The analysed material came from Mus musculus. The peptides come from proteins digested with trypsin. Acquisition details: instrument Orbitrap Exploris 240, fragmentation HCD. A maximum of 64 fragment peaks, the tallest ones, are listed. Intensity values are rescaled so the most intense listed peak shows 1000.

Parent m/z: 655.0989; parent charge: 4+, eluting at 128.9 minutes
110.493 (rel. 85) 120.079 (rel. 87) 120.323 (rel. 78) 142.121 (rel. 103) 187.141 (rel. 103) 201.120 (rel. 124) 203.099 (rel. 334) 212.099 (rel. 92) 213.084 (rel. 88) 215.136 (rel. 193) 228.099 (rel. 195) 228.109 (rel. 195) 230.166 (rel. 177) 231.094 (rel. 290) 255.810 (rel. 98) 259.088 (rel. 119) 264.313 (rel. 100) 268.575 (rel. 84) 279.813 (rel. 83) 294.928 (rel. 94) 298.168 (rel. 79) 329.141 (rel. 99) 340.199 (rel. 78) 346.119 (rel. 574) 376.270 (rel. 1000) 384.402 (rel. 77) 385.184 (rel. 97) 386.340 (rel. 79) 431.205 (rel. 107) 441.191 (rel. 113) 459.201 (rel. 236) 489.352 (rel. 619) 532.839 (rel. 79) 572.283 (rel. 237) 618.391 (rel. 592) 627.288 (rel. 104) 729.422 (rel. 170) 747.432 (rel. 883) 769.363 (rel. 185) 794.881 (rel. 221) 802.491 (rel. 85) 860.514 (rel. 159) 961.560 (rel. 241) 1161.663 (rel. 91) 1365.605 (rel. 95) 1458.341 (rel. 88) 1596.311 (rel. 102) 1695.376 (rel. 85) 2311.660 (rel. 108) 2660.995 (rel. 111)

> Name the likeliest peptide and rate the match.
TEDLIQSVLTEVEAQTIEELK(+229.16) (prob. 99%)

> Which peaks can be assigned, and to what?
376.270,y1
489.352,y2
618.391,y3
747.432,y4
860.514,y5
961.560,y6
231.094,b2
346.119,b3
459.201,b4
572.283,b5
729.422,y4-H2O
213.084,b2-H2O
441.191,b4-H2O
769.363,b7-H2O
203.099,a2
431.205,a4
187.141,int LT-CO
215.136,int LT
259.088,int EE
329.141,int EAQ
230.166,tag ion

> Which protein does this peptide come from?
1-phosphatidylinositol 4,5-bisphosphate phosphodiesterase beta-1 (Plcb1, Q9Z1B3), residues 894 to 914 (shared; other genes: 1).

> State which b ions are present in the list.
b2, b3, b4 and b5.

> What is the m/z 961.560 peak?
At m/z 961.560 the ion is y6, which denotes the last 6 residues (TIEELK), charge 1+.